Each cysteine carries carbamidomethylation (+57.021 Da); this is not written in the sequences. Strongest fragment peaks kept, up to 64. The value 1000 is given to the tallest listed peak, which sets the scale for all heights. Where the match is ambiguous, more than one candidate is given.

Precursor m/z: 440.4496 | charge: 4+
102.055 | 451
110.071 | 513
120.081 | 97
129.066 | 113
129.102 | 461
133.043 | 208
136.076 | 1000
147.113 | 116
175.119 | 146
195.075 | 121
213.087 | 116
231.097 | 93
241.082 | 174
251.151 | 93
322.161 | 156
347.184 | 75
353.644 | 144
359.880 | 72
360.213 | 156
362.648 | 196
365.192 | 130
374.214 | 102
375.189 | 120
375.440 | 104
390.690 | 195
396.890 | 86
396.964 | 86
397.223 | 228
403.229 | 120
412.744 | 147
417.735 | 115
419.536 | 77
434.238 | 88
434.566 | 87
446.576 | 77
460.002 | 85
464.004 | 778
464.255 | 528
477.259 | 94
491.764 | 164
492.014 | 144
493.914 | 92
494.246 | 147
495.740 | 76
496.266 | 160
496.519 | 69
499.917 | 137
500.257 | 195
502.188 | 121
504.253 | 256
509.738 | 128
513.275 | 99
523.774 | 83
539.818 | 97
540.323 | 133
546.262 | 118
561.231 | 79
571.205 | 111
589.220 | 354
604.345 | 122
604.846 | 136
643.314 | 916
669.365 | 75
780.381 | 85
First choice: DDRDSYNLHPGDAQR
Chance of being right: 0.99
PTMs: none | Theoretical neutral mass: 1757.7717 Da | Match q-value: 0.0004 | Precursor neutral mass: 1757.769 Da | Cleavage: one end was not made by the enzyme
Matched peaks:
  175.119 y1
  374.214 y3
  546.262 y5
  643.314 y6
  322.161 y6²⁺
  780.381 y7
  390.690 y7²⁺
  504.253 y9²⁺
  502.188 b4
  589.220 b5
  495.740 y9-NH3²⁺
  571.205 b5-H2O
  365.192 internal NLH
  110.071 imm. H
  136.076 imm. Y

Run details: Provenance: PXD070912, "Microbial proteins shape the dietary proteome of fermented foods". Sample details: material: tempeh; extract: SDS lysate, S-Trap tryptic peptides. Cleaved with trypsin. The instrument in this experiment was Orbitrap Exploris 480; ions were fragmented by HCD.